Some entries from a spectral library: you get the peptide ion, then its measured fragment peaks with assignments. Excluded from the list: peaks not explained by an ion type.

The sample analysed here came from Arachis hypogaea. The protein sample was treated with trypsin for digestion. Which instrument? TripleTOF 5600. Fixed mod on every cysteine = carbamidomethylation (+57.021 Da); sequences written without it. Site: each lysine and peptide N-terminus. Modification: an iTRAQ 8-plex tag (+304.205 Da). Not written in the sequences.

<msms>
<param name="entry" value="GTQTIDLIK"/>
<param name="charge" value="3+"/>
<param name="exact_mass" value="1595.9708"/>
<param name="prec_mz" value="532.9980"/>
<mz>187.142 201.123 215.138 229.117 305.213 330.167 362.233 435.289 445.269 451.318 463.281 563.354 564.399 573.332 591.344 664.389 674.377 675.355 677.480 692.386 792.519 805.475 902.486 920.512 1033.590</mz>
<ab>119 123 40 91 98 72 442 95 300 1000 324 67 407 117 609 104 513 41 118 467 275 52 52 749 81</ab>
<annotation>"TI-CO internal" "ID-CO internal" "TI internal" "ID internal" "cleaved tag" "TID internal" "b1+" "a2+" "b2-H2O+" "y1+" "b2+" "a3+" "y2+" "b3-H2O+" "b3+" "a4+" "b4-H2O+" "b4-NH3+" "y3+" "b4+" "y4+" "b5+" "b6-H2O+" "b6+" "b7+"</annotation>
</msms>
Match probability: 99%

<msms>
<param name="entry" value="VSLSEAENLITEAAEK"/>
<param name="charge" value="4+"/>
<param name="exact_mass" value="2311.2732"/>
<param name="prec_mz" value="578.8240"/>
<mz>173.090 201.085 217.079 231.099 305.209 315.129 376.279 404.278 451.314 473.299 491.313 562.346 586.383 604.392 651.395 673.408 691.423 722.444 820.464 891.513 952.526 1020.545 1116.584 1134.596 1247.692</mz>
<ab>193 279 127 164 326 175 114 1000 798 713 566 93 125 227 332 175 161 193 83 82 153 141 97 194 82</ab>
<annotation>"EA-CO internal" "EA internal" "SE internal" "TE internal" "cleaved tag" "AEN internal" "a1+" "b1+" "y1+" "b2-H2O+" "b2+" "y2-H2O+" "b3-H2O+" "b3+" "y3+" "b4-H2O+" "b4+" "y4+" "b5+" "b6+" "y6+" "b7+" "b8-H2O+" "b8+" "b9+"</annotation>
</msms>
Match probability: 99%

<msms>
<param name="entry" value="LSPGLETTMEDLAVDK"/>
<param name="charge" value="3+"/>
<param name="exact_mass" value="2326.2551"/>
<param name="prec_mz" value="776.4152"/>
<mz>305.208 390.306 418.292 451.314 477.334 487.316 505.325 566.347 659.401 665.419 736.442 772.475 901.537 984.586 1085.610 1103.603</mz>
<ab>376 155 1000 891 117 351 750 497 344 380 463 293 293 117 131 123</ab>
<annotation>"cleaved tag" "a1+" "b1+" "y1+" "a2+" "b2-H2O+" "b2+" "y2+" "b4+" "y3+" "y4+" "b5+" "b6+" "b7-H2O+" "b8-H2O+" "b8+"</annotation>
</msms>
Match probability: 99%

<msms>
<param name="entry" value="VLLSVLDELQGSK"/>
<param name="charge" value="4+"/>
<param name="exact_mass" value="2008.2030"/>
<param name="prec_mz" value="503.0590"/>
<mz>376.290 404.277 451.323 489.379 517.366 538.355 577.365 595.383 630.440 699.464 705.416 706.402 717.484 723.429 798.535</mz>
<ab>88 1000 133 59 610 145 95 283 131 53 85 163 112 92 59</ab>
<annotation>"a1+" "b1+" "y1+" "a2+" "b2+" "y2+" "y3-H2O+" "y3+" "b3+" "b4-H2O+" "y4-H2O+" "y4-NH3+" "b4+" "y4+" "b5-H2O+"</annotation>
</msms>
Match probability: 99%

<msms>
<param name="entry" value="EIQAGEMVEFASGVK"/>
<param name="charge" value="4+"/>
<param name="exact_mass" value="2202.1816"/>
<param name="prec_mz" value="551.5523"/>
<mz>102.053 258.109 305.211 406.253 434.252 451.316 519.345 547.339 607.416 675.406 694.433 746.426 932.496 1063.529</mz>
<ab>73 73 141 87 1000 855 77 262 104 181 79 117 220 115</ab>
<annotation>"Imm-E" "AGE internal" "cleaved tag" "a1+" "b1+" "y1+" "a2+" "b2+" "y3+" "b3+" "y4+" "b4+" "b6+" "b7+"</annotation>
</msms>
Match probability: 99%